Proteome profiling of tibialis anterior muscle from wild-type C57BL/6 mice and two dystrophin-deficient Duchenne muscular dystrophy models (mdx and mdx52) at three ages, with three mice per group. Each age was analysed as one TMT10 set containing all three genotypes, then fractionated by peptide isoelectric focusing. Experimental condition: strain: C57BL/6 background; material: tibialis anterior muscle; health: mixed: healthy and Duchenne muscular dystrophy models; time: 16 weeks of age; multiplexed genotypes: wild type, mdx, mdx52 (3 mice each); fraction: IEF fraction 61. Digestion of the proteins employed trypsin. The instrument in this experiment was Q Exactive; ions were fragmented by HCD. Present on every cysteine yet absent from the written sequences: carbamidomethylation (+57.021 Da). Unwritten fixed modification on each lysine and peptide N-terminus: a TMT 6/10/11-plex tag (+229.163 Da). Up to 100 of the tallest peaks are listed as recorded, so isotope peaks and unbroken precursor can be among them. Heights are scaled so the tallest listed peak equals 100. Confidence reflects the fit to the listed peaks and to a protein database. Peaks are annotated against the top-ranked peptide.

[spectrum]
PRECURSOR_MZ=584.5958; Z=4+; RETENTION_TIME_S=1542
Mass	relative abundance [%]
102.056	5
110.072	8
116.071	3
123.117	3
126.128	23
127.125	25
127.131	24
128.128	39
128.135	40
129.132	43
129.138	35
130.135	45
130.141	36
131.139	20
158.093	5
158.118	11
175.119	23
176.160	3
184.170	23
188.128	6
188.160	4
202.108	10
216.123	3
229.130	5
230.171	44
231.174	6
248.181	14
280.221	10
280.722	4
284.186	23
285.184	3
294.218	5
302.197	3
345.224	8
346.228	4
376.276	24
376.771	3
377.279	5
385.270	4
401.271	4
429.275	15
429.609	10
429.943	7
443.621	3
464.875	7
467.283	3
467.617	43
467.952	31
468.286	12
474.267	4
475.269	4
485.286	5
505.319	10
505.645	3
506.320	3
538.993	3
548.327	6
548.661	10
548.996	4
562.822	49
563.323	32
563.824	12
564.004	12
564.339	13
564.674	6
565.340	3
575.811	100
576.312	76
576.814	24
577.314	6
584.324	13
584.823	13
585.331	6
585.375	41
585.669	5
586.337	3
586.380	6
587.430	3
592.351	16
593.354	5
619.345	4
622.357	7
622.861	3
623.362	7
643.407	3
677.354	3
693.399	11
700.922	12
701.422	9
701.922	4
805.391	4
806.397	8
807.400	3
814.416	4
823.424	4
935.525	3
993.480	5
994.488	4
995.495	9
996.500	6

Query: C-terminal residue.
Residue: lysine (K).

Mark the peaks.
102.056 [imm(E)]; 126.128 [reporter ion]; 127.125 [reporter ion]; 127.131 [reporter ion]; 128.128 [reporter ion]; 128.135 [reporter ion]; 129.132 [reporter ion]; 129.138 [reporter ion]; 130.135 [reporter ion]; 130.141 [reporter ion]; 131.139 [reporter ion]; 230.171 [tag ion]; 231.174 [tag ion iso1]; 294.218 [b1²⁺]; 376.276 [y1]; 377.279 [y1 iso1]; 429.275 [b5³⁺]; 429.609 [b5³⁺ iso1]; 429.943 [b5³⁺ iso2]; 467.617 [b6³⁺]; 467.952 [b6³⁺ iso1]; 468.286 [b6³⁺ iso2]; 505.319 [y2]; 506.320 [y2 iso1]; 548.327 [b8³⁺]; 548.661 [b8³⁺ iso1]; 548.996 [b8³⁺ iso2]; 587.430 [b1]; 592.351 [y3]; 593.354 [y3 iso1]; 643.407 [b5²⁺]; 693.399 [y4]; 700.922 [b6²⁺]; 701.422 [b6²⁺ iso1]; 701.922 [b6²⁺ iso2]; 814.416 [internal PKEDD]; 935.525 [y6]

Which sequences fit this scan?
KPKEDDLETSEK
How sure: high, 99%
Alternative assignments: none

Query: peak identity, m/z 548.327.
The signal at m/z 548.327 corresponds to b8³⁺, namely the first 8 residues (KPKEDDLE), charge 3+.

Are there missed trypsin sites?
1 altogether: after K3.